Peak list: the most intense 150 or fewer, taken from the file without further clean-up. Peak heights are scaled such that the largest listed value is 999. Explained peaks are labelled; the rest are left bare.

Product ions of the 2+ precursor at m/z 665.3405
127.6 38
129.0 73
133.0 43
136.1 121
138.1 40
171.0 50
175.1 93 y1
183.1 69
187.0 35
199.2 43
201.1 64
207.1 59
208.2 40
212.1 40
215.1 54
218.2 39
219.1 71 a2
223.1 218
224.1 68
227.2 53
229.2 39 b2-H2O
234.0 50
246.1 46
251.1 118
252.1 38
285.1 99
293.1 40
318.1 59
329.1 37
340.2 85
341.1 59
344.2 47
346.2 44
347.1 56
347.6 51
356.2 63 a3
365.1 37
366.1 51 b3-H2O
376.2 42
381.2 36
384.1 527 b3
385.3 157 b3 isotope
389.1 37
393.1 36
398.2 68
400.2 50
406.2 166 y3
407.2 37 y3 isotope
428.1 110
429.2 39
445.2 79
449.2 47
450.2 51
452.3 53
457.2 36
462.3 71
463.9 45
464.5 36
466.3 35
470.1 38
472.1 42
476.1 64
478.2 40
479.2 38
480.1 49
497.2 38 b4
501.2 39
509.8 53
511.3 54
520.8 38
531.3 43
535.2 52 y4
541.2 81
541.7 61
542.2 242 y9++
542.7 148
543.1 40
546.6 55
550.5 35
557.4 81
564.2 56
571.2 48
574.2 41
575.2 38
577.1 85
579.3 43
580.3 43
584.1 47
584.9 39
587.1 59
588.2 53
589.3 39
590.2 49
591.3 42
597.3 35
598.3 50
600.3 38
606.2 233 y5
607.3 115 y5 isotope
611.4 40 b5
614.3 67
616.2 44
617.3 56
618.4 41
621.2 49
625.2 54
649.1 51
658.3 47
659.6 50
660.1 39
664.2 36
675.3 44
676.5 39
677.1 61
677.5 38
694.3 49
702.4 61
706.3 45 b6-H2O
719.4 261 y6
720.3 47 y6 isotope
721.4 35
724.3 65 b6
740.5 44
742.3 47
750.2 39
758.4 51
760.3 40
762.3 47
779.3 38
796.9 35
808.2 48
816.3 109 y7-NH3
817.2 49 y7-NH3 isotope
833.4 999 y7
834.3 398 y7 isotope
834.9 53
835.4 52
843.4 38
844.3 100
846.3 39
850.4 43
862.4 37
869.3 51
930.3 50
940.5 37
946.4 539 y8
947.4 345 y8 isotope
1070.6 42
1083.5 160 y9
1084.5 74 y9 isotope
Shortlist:
- VFHINIAEAC[+57.0215]R (almost certain, 99%)
Modifications: carbamidomethylation on C10; Molecular formula: C58H92N18O16S; Theoretical neutral mass: 1328.6659 Da; Precursor mass error: +0.4 ppm; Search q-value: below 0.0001

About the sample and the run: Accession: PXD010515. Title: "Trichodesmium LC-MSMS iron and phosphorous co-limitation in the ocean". The specimen is from Trichodesmium erythraeum IMS101. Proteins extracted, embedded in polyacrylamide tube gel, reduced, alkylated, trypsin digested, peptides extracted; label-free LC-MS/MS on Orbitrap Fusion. Sample details: strain: IMS101. The digesting enzyme was trypsin. Acquisition instrument: Orbitrap Fusion. The fragment scans are low resolution (about ±0.5 m/z).